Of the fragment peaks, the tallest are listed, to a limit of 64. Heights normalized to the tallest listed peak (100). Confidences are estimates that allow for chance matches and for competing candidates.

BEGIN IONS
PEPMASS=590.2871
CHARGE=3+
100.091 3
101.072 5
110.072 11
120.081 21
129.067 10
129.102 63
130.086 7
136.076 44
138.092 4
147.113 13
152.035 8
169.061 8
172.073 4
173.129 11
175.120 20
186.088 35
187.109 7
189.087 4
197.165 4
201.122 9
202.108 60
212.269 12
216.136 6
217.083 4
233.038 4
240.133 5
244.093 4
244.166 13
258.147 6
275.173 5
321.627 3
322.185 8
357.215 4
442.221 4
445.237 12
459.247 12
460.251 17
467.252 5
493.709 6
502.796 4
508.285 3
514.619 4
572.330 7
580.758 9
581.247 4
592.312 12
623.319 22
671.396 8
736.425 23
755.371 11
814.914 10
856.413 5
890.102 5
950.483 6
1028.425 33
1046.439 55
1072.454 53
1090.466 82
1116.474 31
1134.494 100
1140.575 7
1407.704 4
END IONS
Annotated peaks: 129.102 y1-H2O, 136.076 immonium Y, 186.088 b2, 120.081 immonium F, 147.113 y1, 244.166 y2, 445.237 y4, 592.312 y5, 755.371 y6, 169.061 b2-NH3, 130.086 y1-NH3, 101.072 immonium Q, 856.413 y7
Suggested sequence: GQISINGNETYFSNPK - fairly high, 90%
Formula: C77H117N21O27
Calculated mass: 1767.8428 Da
Precursor error: -1.9 ppm
Explained intensity: 25%
Bond coverage: 7 of 15
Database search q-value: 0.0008
Source protein: Ribose import ATP-binding protein RbsA (rbsA, P36947)
Protein's organism: Bacillus subtilis
Neutral mass: 1767.839 Da

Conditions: Organism of origin: Bacillus subtilis subsp. subtilis str. 168. The sample: strain: 168. The proteins were cleaved with trypsin. The experiment used Q Exactive as its mass spectrometer.